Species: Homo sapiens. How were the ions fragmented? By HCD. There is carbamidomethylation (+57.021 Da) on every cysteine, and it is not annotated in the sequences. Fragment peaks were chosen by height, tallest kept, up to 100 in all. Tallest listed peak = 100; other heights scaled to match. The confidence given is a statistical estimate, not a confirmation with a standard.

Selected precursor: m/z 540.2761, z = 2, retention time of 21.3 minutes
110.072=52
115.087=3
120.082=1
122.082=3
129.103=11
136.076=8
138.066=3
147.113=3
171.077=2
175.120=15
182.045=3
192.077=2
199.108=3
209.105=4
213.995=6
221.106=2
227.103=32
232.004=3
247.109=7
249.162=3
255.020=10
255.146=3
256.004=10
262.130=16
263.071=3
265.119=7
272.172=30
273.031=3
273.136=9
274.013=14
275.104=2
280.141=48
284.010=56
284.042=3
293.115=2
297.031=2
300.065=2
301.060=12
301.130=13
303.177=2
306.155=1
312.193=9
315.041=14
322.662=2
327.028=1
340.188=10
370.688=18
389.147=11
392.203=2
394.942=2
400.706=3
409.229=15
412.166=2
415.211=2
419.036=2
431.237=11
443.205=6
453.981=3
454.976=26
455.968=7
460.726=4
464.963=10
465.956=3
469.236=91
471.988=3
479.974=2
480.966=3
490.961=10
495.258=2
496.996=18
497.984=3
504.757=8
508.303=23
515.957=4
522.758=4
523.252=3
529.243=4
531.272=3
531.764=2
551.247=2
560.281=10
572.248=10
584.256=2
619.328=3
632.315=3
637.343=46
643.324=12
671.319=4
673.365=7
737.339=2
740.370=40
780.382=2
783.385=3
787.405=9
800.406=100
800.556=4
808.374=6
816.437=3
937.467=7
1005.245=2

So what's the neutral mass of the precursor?
1078.538 Da, found by subtracting 1.00728 from the m/z and multiplying the difference by 2.

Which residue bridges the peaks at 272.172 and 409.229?
Subtraction gives 137.057, which matches the residue mass of histidine (H) (137.059).

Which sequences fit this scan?
AAHYEVHPR
Est. probability: 0.99

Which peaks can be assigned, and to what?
{"110.072": "H immonium", "115.087": "a(2)", "136.076": "Y immonium", "175.120": "y(1)", "209.105": "internal AH", "255.146": "y(2)-NH3", "262.130": "b(3)-H2O", "265.119": "internal YE-CO", "272.172": "y(2)", "273.136": "internal HY-CO", "275.104": "internal YE-H2O", "280.141": "b(3)", "293.115": "internal YE", "301.130": "internal HY", "392.203": "y(3)-NH3", "400.706": "y(6)++", "409.229": "y(3)", "415.211": "a(4)", "443.205": "b(4)", "460.726": "y(7)-NH3++", "469.236": "y(7)++", "504.757": "y(8)++", "508.303": "y(4)", "529.243": "internal HYEV", "531.272": "prec-H2O++", "531.764": "prec-NH3++", "572.248": "b(5)", "619.328": "y(5)-H2O", "637.343": "y(5)", "643.324": "a(6)", "671.319": "b(6)", "780.382": "a(7)", "783.385": "y(6)-NH3", "800.406": "y(6)", "808.374": "b(7)", "937.467": "y(7)"}

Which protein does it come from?
Tumor necrosis factor ligand superfamily member 12 (TNFSF12, O43508), residues 108 to 116.

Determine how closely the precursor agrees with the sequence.
The computed m/z is 540.2727; the error is therefore +6.3 ppm.

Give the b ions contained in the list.
b3, b4, b5, b6 and b7.